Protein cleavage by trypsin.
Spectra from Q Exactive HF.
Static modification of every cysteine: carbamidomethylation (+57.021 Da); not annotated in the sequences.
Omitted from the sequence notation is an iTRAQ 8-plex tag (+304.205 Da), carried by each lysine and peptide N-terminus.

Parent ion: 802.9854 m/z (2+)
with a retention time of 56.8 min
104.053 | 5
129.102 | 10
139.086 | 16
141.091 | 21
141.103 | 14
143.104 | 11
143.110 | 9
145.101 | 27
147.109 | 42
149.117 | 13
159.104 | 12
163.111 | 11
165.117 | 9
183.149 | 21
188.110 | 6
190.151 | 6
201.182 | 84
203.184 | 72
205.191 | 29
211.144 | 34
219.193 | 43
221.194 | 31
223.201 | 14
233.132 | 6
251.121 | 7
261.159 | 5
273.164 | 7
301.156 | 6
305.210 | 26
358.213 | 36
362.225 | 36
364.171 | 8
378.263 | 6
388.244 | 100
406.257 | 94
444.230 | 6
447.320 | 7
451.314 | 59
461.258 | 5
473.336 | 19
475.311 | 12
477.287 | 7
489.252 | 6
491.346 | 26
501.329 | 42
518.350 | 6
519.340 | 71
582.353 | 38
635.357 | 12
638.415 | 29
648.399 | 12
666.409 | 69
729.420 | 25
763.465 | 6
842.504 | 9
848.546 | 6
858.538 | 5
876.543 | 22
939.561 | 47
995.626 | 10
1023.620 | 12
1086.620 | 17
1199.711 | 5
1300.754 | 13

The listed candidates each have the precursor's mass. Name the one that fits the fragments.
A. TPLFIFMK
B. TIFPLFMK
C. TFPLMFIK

(B)
Matching the b and y ions to the spectrum gives 9 for A, 13 for B and 5 for C.

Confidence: very high
Peak labels: 406.26 b1+; 519.34 b2+; 666.41 b3+; 451.31 y1+; 939.56 y5+; 501.33 b2-H2O+; 582.35 y2+; 211.14 internal PL; 638.42 a3+; 305.21 cleaved tag; 491.35 a2+; 729.42 y3+; 876.54 b5+; 183.15 internal PL-CO; 1086.62 y6+; 648.40 b3-H2O+; 1023.62 b6+; 842.50 y4+; 763.47 b4+; 848.55 a5+; 489.25 internal PLFM; 378.26 a1+; 1199.71 y7+; 858.54 b5-H2O+; 104.05 imm(M); 261.16 internal IF